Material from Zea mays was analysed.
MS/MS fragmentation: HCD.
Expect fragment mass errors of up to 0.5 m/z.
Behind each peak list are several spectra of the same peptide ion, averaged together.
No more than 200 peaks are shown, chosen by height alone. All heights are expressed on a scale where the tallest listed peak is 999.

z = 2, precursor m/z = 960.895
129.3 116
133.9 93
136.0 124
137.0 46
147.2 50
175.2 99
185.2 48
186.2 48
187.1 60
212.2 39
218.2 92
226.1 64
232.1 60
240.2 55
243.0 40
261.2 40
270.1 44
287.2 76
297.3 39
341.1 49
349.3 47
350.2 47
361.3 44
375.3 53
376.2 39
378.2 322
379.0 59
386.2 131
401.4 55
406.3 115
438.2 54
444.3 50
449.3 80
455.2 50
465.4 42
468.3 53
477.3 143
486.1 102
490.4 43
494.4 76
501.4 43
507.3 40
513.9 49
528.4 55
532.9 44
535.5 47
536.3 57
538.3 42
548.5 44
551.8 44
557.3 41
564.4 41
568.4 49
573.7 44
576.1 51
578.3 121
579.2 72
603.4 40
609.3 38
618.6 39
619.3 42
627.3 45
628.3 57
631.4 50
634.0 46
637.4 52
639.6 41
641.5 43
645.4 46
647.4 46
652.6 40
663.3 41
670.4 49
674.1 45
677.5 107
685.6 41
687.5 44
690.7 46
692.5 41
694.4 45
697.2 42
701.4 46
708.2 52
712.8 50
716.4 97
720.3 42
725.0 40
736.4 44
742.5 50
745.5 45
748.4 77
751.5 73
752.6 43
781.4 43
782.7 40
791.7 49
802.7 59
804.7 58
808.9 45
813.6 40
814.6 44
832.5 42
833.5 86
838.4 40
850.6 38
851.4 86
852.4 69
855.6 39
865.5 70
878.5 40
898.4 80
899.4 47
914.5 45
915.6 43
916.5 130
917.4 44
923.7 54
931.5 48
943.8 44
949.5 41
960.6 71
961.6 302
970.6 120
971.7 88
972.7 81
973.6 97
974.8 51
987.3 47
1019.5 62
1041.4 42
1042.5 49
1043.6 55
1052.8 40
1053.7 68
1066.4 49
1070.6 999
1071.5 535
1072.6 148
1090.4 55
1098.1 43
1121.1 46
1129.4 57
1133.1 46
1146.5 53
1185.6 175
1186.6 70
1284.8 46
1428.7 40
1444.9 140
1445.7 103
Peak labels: 175.2 = y1, 406.3 = y3, 578.3 = y5, 677.5 = y6, 748.4 = y7, 916.5 = y9, 973.6 = y10, 1070.6 = y11, 1185.6 = y12, 1444.9 = y14, 218.2 = b2, 378.2 = b3, 477.3 = b4, 637.4 = b5, 736.4 = b6, 851.4 = b7, 619.3 = b5-18, 833.5 = b7-18, 449.3 = a4, 609.3 = a5, 379.0 = b3 M+1, 917.4 = y9 M+1, 1071.5 = y11 M+1, 1186.6 = y12 M+1, 1445.7 = y14 M+1
Ranked matches: {"C[+57.0215]GC[+57.0215]VC[+57.0215]VDPGPAAVGDAC[+57.0215]R": "99%"}